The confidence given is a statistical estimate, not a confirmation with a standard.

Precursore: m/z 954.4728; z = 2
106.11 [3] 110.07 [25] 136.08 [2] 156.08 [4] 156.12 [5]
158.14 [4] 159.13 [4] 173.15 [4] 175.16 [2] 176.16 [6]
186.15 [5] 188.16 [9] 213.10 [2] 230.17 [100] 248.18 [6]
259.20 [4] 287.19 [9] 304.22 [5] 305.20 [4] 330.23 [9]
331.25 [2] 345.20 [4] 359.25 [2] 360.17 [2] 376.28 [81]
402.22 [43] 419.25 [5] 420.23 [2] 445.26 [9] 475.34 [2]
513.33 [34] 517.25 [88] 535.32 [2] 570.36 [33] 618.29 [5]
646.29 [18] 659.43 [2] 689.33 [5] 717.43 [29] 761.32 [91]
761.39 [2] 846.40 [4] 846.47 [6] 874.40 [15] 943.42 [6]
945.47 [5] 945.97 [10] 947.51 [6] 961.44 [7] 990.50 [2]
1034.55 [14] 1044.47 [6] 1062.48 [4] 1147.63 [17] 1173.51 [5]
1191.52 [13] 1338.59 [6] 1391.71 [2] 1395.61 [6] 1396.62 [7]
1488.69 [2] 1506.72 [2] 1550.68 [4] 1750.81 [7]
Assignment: (tmt)-GDDEDISTEFGHK(tmt)
Estimated probability: 99%
Calculated mass: 1906.9314 Da; Error: -0.2 ppm; Matched intensity: 85%; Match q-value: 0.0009; Stretches of unproven order: none
Identified fragments:
106.11 [3][unassigned] 110.07 [25][imm H] 136.08 [2][unassigned] 156.08 [4][unassigned] 156.12 [5][unassigned]
158.14 [4][unassigned] 159.13 [4][unassigned] 173.15 [4][unassigned] 175.16 [2][unassigned] 176.16 [6][unassigned]
186.15 [5][unassigned] 188.16 [9][unassigned] 213.10 [2][unassigned] 230.17 [100][cleaved tag] 248.18 [6][unassigned]
259.20 [4][a(1)] 287.19 [9][b(1)] 304.22 [5][unassigned] 305.20 [4][unassigned] 330.23 [9][unassigned]
331.25 [2][unassigned] 345.20 [4][unassigned] 359.25 [2][y(1)-NH3] 360.17 [2][unassigned] 376.28 [81][y(1)]
402.22 [43][b(2)] 419.25 [5][unassigned] 420.23 [2][unassigned] 445.26 [9][unassigned] 475.34 [2][unassigned]
513.33 [34][y(2)] 517.25 [88][b(3)] 535.32 [2][unassigned] 570.36 [33][y(3)] 618.29 [5][a(4)]
646.29 [18][b(4)] 659.43 [2][unassigned] 689.33 [5][unassigned] 717.43 [29][y(4)] 761.32 [91][b(5)]
761.39 [2][unassigned] 846.40 [4][a(6)] 846.47 [6][y(5)] 874.40 [15][b(6)] 943.42 [6][b(7)-H2O]
945.47 [5][prec-H2O^2] 945.97 [10][prec-H2O^2+i] 947.51 [6][y(6)] 961.44 [7][b(7)] 990.50 [2][unassigned]
1034.55 [14][y(7)] 1044.47 [6][b(8)-H2O] 1062.48 [4][b(8)] 1147.63 [17][y(8)] 1173.51 [5][b(9)-H2O]
1191.52 [13][b(9)] 1338.59 [6][b(10)] 1391.71 [2][unassigned] 1395.61 [6][b(11)] 1396.62 [7][b(11)+i]
1488.69 [2][unassigned] 1506.72 [2][y(11)] 1550.68 [4][unassigned] 1750.81 [7][unassigned]

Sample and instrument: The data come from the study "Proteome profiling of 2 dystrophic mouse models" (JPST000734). Source species: Mus musculus. Sample conditions: strain: C57BL/6 background; material: tibialis anterior muscle; health: mixed: healthy and Duchenne muscular dystrophy models; time: 80 weeks of age; multiplexed genotypes: wild type, mdx, mdx52 (3 mice each); fraction: IEF fraction 22. Digestion enzyme: trypsin. Fragmentation by HCD; spectra measured on Q Exactive.